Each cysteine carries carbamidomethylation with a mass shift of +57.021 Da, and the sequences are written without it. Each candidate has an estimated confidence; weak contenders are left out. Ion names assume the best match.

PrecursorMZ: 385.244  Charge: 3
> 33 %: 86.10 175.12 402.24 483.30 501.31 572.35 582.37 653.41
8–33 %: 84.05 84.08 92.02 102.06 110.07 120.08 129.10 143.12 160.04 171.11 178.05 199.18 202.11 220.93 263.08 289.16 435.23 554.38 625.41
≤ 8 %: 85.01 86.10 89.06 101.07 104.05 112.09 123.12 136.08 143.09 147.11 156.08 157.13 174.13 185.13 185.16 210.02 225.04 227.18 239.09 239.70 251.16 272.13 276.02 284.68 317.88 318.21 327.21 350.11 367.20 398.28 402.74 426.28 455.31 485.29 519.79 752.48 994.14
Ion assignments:
| m/z | ion |
|---|---|
| 175.12 | y1+ +R |
| 289.16 | y2+ +N |
| 402.24 | y3+ +L |
| 501.31 | y4+ +V |
| 251.16 | y4++ |
| 572.35 | y5+ +A |
| 327.21 | b3+ +RIG |
| 426.28 | b4+ +V |
| 483.30 | b5+ +G |
| 582.37 | b6+ +V |
| 653.41 | b7+ +A |
| 752.48 | b8+ +V |
| 272.13 | y2-NH3+ |
| 398.28 | a4+ |
| 455.31 | a5+ |
| 554.38 | a6+ |
| 625.41 | a7+ |
| 143.12 | internal IG-CO |
| 171.11 | internal IG |
| 86.10 | imm L/I |
| 112.09 | imm R-NH3 |
Candidate sequences:
1. RIGVGVAVLNR (confidence 99%)
Chemical formula: C50H92N18O13
Monoisotopic mass: 1152.7091 Da
Intensity explained: 67%
Cleavages seen: 8 of 10
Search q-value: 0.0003
Protein: Kelch-like ECH-associated protein 1 (KEAP1, Q14145)
Species: Homo sapiens
Neutral mass: 1152.710 Da

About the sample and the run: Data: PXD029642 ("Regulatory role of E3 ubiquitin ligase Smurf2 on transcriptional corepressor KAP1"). Sample from Homo sapiens. Experimental condition: strain: HEK293T; material: cells; genotype: FLAG-KAP1 overexpression. Proteins were cut into peptides with trypsin. Setup: Q Exactive, HCD.